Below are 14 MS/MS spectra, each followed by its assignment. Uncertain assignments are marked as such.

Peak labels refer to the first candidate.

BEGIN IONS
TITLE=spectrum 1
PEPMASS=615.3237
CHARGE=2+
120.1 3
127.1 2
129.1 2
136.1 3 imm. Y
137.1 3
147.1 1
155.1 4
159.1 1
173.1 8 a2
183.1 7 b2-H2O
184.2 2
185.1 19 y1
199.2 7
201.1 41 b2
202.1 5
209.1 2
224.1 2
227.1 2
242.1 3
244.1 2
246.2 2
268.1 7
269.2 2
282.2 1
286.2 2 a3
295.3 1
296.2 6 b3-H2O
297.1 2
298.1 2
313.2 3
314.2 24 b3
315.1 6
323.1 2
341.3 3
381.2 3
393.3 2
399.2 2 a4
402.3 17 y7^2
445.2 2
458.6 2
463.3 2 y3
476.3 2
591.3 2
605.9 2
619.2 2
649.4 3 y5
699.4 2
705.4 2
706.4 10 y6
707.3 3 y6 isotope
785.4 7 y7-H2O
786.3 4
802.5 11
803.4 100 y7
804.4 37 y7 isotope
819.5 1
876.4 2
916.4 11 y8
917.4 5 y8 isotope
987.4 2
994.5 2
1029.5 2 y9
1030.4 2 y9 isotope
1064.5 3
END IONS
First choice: EAIIPGSVYDR(+10)
Estimated confidence: 99%
Elemental formula: C48[13C]6H86N10[15N]4O18
Precursor mass error: +0.1 ppm
Protein's organism: Homo sapiens

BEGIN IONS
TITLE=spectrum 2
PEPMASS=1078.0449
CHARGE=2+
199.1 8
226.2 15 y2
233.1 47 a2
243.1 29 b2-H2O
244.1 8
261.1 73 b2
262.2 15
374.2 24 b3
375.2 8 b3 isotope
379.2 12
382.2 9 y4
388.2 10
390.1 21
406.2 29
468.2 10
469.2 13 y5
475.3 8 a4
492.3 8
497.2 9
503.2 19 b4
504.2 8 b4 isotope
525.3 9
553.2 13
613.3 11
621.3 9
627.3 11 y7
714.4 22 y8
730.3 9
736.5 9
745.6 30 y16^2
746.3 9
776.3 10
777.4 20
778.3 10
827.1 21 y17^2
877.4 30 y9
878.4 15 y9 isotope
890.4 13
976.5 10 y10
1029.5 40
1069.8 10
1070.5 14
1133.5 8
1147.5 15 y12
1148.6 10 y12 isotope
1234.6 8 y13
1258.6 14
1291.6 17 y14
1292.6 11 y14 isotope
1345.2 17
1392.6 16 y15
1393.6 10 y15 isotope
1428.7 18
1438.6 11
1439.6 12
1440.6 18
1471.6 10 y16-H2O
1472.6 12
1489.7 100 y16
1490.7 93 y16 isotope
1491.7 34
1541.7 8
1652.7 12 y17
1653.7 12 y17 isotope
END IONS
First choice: LFIEYPTGSGNVYSSASGVAK(+8)
Estimated confidence: 99%
Elemental formula: C91[13C]6H147N21[15N]2O32
Precursor mass error: +1.3 ppm
Protein's organism: Homo sapiens

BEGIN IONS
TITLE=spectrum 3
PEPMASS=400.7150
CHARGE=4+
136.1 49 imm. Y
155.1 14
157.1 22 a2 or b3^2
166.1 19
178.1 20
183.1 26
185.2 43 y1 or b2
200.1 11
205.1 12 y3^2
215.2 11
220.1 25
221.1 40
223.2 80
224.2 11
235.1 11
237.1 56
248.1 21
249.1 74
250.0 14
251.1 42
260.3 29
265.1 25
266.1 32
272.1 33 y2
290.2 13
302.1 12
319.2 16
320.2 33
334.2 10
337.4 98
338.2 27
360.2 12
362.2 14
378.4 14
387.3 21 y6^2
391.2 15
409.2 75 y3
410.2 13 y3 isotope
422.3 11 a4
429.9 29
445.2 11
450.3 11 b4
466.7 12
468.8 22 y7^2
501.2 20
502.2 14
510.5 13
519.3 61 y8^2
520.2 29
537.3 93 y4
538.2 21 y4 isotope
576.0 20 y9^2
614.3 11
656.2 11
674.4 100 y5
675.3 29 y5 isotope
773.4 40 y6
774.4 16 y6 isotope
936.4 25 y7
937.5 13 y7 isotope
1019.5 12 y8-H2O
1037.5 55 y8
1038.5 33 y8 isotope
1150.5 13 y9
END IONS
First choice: LAQHITYVHQHSR(+10)
Estimated confidence: 99%
Elemental formula: C64[13C]6H108N20[15N]4O19
Precursor mass error: +0.2 ppm
Protein's organism: Homo sapiens

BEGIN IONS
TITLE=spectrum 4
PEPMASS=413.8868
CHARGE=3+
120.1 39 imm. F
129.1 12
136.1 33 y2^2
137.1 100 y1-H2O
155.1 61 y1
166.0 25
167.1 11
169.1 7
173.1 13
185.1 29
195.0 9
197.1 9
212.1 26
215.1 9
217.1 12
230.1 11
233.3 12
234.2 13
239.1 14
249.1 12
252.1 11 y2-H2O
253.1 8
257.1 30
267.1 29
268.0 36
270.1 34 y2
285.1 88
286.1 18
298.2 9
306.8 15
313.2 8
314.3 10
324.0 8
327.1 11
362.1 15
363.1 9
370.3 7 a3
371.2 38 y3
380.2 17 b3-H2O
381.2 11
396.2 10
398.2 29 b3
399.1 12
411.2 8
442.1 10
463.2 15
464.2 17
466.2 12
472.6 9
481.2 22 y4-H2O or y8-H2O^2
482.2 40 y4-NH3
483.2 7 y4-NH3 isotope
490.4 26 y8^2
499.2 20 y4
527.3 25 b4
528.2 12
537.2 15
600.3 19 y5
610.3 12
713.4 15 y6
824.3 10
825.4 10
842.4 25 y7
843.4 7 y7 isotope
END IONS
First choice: IFHELTQTDK(+8)
Estimated confidence: 99%
Elemental formula: C49[13C]6H86N12[15N]2O18
Precursor mass error: -0.1 ppm
Protein's organism: Homo sapiens

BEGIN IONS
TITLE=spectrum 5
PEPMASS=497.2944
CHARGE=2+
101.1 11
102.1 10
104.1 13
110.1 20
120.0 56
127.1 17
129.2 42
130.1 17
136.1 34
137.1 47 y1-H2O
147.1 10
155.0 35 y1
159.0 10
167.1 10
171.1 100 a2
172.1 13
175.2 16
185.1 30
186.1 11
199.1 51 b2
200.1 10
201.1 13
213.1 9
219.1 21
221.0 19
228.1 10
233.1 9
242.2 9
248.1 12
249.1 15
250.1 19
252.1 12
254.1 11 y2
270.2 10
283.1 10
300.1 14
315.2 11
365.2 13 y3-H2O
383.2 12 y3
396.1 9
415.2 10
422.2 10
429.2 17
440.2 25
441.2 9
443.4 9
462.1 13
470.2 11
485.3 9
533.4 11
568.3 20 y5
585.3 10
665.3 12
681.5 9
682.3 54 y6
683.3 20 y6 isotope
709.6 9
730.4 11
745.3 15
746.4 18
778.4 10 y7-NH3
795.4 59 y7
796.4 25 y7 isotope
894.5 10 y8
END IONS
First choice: VVINGQEVK(+8)
Estimated confidence: 99%
Elemental formula: C37[13C]6H76N10[15N]2O14
Precursor mass error: -0.3 ppm
Protein's organism: Homo sapiens

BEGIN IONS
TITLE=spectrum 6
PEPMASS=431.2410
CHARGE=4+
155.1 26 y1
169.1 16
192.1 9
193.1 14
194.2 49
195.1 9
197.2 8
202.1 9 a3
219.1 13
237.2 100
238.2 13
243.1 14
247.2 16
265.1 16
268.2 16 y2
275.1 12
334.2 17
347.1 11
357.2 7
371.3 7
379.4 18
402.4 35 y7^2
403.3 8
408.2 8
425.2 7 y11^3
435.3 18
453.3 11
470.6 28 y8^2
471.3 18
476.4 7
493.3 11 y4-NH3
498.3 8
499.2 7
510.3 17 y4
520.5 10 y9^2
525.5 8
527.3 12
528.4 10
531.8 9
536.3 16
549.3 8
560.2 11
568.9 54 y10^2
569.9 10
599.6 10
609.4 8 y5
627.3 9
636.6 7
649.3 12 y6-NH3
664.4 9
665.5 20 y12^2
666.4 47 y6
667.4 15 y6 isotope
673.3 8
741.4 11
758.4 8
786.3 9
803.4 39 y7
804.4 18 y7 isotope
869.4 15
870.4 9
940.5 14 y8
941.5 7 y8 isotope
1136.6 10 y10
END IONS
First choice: GATYGK(+8)PVHHGVNQLK(+8)
Estimated confidence: 99%
Elemental formula: C64[13C]12H120N20[15N]4O21
Precursor mass error: +0.3 ppm
Protein's organism: Homo sapiens

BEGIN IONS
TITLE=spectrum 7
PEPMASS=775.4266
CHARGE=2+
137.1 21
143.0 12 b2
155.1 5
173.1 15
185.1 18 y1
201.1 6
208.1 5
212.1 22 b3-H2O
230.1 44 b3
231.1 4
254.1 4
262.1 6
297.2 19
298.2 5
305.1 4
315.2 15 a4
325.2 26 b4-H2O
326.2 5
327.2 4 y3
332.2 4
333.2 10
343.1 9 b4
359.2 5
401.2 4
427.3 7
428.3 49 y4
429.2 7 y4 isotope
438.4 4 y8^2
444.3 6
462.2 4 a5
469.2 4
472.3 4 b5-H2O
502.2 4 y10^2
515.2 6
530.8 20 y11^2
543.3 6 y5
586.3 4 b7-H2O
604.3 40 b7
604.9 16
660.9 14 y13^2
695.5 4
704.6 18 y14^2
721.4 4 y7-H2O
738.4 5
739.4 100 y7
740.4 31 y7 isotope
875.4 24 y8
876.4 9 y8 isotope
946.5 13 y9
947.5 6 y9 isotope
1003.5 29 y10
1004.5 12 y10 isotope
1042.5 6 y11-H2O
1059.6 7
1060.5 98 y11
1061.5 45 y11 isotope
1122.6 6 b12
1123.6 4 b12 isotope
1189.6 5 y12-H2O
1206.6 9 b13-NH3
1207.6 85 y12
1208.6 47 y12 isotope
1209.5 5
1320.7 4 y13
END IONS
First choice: AASIFGGAK(+8)PVDTAAR(+10)
Estimated confidence: 99%
Elemental formula: C55[13C]12H110N14[15N]6O21
Precursor mass error: +0.5 ppm
Protein's organism: Homo sapiens

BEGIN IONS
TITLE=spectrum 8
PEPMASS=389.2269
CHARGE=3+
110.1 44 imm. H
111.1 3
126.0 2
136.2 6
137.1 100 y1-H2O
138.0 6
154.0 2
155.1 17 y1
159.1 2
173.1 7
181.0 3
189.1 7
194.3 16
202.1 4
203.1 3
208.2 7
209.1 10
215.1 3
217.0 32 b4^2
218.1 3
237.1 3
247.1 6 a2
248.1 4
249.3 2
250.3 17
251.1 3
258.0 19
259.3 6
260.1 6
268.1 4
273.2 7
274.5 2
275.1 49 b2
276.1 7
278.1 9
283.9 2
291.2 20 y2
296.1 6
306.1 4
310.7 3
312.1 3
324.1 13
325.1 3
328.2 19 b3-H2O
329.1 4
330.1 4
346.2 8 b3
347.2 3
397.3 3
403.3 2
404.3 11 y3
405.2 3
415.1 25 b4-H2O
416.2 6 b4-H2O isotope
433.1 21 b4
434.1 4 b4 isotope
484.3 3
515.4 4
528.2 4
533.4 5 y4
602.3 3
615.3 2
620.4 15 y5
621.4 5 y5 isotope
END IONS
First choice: HHASISELK(+8)K(+8)
Estimated confidence: 99%
Elemental formula: C38[13C]12H84N12[15N]4O15
Precursor mass error: +0.2 ppm
Protein's organism: Homo sapiens

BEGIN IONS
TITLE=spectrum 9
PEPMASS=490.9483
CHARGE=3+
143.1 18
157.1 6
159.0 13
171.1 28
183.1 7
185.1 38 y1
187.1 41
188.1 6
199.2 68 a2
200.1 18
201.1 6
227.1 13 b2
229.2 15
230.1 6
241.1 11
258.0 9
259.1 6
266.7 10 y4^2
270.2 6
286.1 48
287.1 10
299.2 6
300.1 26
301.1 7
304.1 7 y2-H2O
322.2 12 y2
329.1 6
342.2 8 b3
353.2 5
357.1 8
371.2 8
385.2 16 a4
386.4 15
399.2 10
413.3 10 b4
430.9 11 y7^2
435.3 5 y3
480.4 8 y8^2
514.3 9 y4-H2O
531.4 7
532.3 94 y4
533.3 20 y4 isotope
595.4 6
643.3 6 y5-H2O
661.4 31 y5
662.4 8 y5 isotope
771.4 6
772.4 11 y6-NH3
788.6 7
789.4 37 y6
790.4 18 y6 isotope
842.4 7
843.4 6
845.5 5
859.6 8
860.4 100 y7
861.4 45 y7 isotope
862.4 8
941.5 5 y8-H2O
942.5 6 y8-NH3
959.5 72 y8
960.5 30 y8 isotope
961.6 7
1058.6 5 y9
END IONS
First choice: ILDAVVAQEPLHR(+10)
Estimated confidence: 99%
Elemental formula: C59[13C]6H109N15[15N]4O19
Precursor mass error: +0.1 ppm
Protein's organism: Homo sapiens

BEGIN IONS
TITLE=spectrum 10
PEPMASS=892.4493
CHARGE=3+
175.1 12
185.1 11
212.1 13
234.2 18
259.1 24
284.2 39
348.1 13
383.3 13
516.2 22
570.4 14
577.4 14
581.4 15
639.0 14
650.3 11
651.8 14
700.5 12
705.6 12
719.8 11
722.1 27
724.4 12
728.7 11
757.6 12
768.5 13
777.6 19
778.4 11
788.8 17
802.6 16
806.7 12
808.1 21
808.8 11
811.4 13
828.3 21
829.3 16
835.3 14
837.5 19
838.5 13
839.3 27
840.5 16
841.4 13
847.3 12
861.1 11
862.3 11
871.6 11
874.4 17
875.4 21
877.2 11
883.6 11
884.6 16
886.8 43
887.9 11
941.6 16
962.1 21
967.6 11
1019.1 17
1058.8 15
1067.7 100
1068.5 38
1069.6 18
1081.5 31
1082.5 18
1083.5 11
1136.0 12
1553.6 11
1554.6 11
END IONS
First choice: none found

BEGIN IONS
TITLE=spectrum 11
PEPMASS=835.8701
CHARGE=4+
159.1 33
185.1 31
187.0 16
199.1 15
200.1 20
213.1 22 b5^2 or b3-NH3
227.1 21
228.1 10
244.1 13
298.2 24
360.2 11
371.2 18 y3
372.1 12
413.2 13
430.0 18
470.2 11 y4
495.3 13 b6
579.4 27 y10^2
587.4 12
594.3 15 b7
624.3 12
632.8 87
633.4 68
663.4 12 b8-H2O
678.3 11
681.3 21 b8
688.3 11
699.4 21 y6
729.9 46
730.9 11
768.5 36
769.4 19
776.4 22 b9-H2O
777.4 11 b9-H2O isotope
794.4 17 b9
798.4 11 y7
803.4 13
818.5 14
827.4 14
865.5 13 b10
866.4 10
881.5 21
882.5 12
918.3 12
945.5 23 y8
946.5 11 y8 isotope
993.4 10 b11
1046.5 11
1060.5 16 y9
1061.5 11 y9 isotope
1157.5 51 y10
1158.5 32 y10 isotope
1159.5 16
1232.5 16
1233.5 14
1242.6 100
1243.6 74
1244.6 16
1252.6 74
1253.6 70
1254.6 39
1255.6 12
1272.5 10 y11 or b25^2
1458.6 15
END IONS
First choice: ASAGHAVSIAQDDAGADDWETDPDFVNDVSEK(+8)
Estimated confidence: 99%
Elemental formula: C134[13C]6H206N36[15N]2O57
Precursor mass error: -0.5 ppm
Protein's organism: Homo sapiens

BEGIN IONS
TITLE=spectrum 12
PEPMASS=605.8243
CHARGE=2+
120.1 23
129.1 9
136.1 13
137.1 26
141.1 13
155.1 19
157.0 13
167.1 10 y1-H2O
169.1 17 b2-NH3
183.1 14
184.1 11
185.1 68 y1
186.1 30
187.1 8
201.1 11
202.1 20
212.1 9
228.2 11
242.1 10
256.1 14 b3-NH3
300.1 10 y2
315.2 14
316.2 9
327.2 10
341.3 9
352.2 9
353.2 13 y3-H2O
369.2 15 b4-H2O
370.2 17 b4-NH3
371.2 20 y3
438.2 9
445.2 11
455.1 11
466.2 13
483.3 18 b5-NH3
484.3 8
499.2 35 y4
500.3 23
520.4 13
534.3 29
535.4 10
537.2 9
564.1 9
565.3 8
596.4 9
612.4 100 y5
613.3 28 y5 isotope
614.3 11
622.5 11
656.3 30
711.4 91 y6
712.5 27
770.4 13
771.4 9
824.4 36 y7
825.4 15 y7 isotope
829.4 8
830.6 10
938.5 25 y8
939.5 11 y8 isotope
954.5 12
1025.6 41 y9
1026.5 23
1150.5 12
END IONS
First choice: ANSNLVLQADR(+10)
Estimated confidence: 99%
Elemental formula: C43[13C]6H85N13[15N]4O18
Precursor mass error: -0.1 ppm
Protein's organism: Homo sapiens

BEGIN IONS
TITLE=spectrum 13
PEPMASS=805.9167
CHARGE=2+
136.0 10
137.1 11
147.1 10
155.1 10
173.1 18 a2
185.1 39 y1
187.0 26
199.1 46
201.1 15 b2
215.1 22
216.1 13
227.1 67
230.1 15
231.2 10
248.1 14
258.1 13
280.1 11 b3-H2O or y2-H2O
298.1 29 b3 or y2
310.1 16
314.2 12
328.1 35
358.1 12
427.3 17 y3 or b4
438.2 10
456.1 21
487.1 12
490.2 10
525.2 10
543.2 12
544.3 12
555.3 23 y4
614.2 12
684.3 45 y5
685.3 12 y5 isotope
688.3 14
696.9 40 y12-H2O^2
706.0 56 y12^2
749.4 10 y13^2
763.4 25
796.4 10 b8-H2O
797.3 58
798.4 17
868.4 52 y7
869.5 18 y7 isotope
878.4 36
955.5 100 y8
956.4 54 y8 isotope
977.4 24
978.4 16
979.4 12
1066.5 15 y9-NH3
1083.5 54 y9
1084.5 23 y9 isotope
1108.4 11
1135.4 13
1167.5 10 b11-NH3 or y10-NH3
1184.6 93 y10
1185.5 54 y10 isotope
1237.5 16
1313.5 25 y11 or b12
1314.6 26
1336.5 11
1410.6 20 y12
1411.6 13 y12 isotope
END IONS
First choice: LSPETQSAIEQEIR(+10)
Estimated confidence: 99%
Elemental formula: C61[13C]6H113N15[15N]4O26
Precursor mass error: +0.1 ppm
Protein's organism: Homo sapiens

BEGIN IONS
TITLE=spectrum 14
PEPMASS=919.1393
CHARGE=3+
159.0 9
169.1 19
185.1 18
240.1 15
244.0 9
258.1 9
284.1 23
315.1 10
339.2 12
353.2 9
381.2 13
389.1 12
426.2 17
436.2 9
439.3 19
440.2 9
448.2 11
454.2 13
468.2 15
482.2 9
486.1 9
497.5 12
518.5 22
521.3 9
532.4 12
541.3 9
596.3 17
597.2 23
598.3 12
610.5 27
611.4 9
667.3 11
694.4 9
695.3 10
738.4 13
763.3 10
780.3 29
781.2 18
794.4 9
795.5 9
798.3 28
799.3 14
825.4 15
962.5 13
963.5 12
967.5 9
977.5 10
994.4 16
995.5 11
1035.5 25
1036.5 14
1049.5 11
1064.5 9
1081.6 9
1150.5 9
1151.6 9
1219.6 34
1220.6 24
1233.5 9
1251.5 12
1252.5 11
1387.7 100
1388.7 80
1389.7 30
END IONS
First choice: unknown

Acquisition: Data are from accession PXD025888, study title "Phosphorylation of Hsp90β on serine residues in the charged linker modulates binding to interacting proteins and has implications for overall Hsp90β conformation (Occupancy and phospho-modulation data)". The sample is from Homo sapiens. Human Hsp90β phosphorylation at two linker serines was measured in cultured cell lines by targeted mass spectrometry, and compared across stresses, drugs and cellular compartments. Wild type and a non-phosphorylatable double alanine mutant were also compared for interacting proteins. Spectra from Orbitrap Fusion. Expect fragment mass errors of up to 0.5 m/z.